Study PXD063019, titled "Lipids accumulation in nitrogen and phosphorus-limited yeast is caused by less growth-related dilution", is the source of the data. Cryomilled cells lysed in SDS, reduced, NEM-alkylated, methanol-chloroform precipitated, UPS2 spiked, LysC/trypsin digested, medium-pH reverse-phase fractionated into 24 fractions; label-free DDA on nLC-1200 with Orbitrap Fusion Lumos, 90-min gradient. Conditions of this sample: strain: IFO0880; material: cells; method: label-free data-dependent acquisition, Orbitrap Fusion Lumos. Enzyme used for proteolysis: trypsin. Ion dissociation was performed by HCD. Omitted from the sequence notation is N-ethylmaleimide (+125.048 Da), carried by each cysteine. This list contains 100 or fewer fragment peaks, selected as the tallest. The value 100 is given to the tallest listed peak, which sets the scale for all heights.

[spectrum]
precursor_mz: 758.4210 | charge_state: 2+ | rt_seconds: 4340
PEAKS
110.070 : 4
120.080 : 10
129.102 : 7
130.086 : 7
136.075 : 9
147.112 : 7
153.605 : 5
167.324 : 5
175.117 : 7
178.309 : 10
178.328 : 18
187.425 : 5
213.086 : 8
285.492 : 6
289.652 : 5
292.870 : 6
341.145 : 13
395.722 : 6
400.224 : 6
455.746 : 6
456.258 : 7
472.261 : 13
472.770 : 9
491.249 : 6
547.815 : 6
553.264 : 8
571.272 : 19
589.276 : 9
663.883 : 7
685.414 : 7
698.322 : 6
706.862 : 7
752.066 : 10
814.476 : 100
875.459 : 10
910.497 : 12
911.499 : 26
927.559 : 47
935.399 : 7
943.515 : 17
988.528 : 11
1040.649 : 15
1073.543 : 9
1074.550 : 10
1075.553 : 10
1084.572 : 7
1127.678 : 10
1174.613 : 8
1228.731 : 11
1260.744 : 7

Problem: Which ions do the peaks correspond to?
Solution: y1 (175.117), y4 (491.249), b6-H2O (571.272), b6 (589.276), y7 (814.476), y8 (927.559), y9 (1040.649), y10 (1127.678), y11 (1228.731)

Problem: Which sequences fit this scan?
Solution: SAETSILPIITSQR
Estimated probability: 99%